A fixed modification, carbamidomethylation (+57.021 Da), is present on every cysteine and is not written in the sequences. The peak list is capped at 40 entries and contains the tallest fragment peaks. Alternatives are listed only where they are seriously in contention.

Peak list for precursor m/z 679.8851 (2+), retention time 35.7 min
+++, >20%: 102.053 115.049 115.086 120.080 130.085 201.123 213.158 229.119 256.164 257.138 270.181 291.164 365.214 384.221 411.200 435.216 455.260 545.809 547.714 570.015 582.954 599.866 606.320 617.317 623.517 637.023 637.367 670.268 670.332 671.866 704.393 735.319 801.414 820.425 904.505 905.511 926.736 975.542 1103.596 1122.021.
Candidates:
1. [Carbamyl]-VLQATVVAVGSGSK | 0.40
2. other | 0.60
Measured neutral mass: 1357.756 Da
Interpreted peaks: 291.164 [y3], 435.216 [y5], 704.393 [y8], 904.505 [y10], 975.542 [y11], 1103.596 [y12], 256.164 [b2], 384.221 [b3], 455.260 [b4], 130.085 [y1-NH3], 637.367 [b6-H2O], 115.086 [a1], 270.181 [int VVA]

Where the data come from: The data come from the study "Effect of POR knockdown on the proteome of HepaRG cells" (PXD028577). Sample organism: Homo sapiens. Experimental condition: strain: HepaRG; material: differentiated HepaRG cells. enzyme=trypsin. Mass spectrometer used: 6550 iFunnel Q-TOF LC/MS.